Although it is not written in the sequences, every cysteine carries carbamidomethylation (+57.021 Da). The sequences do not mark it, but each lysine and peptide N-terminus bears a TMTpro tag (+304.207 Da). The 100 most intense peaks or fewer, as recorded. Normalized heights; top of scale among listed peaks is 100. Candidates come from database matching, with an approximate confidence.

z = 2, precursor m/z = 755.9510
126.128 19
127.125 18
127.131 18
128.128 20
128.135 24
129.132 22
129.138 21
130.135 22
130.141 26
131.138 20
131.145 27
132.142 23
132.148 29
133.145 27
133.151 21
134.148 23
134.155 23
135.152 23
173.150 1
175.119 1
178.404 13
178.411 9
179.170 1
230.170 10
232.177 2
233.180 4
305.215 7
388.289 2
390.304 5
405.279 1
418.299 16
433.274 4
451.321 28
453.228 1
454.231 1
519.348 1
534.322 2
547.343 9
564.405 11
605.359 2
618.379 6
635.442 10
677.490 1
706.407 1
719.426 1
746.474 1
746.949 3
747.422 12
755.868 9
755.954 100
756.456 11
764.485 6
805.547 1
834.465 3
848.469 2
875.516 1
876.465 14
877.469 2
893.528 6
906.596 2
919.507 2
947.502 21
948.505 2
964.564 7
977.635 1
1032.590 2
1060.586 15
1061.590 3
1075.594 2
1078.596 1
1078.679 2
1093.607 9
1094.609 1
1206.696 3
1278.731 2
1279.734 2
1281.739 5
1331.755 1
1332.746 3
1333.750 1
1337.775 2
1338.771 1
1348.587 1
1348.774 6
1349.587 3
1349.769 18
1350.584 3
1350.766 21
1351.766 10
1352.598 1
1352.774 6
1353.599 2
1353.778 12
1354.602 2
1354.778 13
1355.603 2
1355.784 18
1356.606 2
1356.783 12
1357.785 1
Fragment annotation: 451.321 is y(1) +K | 564.405 is y(2) +I | 635.442 is y(3) +A | 764.485 is y(4) +E | 893.528 is y(5) +E | 964.564 is y(6) +A | 1093.607 is y(7) +E | 418.299 is b(1) +I | 547.343 is b(2) +E | 618.379 is b(3) +A | 747.422 is b(4) +E | 876.465 is b(5) +E | 947.502 is b(6) +A | 1060.586 is b(7) +I | 746.474 is y(4)-18 | 875.516 is y(5)-18 | 1075.594 is y(7)-18 | 390.304 is a(1) | 519.348 is a(2) | 719.426 is a(4) | 848.469 is a(5) | 919.507 is a(6) | 1032.590 is a(7) | 746.949 is precursor-18(2+) | 755.954 is precursor(2+) | 305.215 is tag ion | 126.128 is tag reporter | 127.125 is tag reporter | 127.131 is tag reporter | 128.128 is tag reporter | 128.135 is tag reporter | 129.132 is tag reporter | 129.138 is tag reporter | 130.135 is tag reporter | 130.141 is tag reporter | 131.138 is tag reporter | 131.145 is tag reporter | 132.142 is tag reporter | 132.148 is tag reporter | 133.145 is tag reporter | 133.151 is tag reporter | 134.148 is tag reporter | 134.155 is tag reporter | 135.152 is tag reporter | 756.456 is precursor(2+) iso1 | 877.469 is b(5) iso1 | 948.505 is b(6) iso1 | 1061.590 is b(7) iso1 | 1094.609 is y(7) iso1
Match: IEAEEAIK, probability 99%
Mods: only the fixed ones | Chemical formula: C55[13C]14H117N11[15N]4O21 | Calculated monoisotopic mass: 1509.8900 Da | Share of listed intensity explained: 76% | Cleavages seen: 7 of 7 | Neutral mass: 1509.887 Da

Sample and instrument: The sample was sourced from Homo sapiens. The enzyme used for digestion was trypsin. Fragment spectra were generated by HCD and measured on Orbitrap Fusion Lumos.